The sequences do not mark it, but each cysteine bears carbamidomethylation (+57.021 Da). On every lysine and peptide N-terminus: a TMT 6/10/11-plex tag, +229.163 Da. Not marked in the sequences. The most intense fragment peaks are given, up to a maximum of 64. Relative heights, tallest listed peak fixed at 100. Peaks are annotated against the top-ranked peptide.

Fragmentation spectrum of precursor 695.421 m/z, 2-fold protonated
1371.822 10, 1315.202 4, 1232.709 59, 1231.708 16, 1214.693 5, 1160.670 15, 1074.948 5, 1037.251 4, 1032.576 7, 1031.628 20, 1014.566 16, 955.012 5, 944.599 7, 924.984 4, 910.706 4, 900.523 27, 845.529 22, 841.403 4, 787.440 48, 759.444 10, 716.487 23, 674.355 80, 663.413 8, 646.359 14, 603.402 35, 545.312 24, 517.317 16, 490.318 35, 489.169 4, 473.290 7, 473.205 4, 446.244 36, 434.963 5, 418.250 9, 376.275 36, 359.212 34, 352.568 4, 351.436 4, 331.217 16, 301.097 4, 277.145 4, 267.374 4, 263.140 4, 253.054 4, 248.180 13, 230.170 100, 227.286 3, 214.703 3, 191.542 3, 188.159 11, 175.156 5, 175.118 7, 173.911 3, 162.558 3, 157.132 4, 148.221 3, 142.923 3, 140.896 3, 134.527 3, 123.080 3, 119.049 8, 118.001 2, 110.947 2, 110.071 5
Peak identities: 230.170 (intact tag) | 331.217 (a1) | 359.212 (b1) | 376.275 (y1) | 418.250 (a2) | 446.244 (b2) | 473.290 (y2-NH3) | 490.318 (y2) | 517.317 (a3) | 545.312 (b3) | 603.402 (y3) | 646.359 (a4) | 674.355 (b4) | 716.487 (y4) | 759.444 (a5) | 787.440 (b5) | 845.529 (y5) | 900.523 (b6) | 944.599 (y6) | 1014.566 (b7) | 1031.628 (y7)
Assignment: ESVEIINK
Posterior probability: 99%
Modified residues: only the fixed ones | Elemental formula: C56[13C]8H110N12[15N]2O19 | Theoretical neutral mass: 1388.8281 Da | Matched intensity: 69% | Bond coverage: 7 of 7 | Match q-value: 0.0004 | Measured neutral mass: 1388.827 Da | Stretches of unproven order: none

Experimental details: Species sampled: Mus musculus. Sample conditions: strain: C57BL/6J; genotype: wild type. Proteolysis: trypsin. Measurements were performed with Orbitrap Fusion Lumos as the instrument.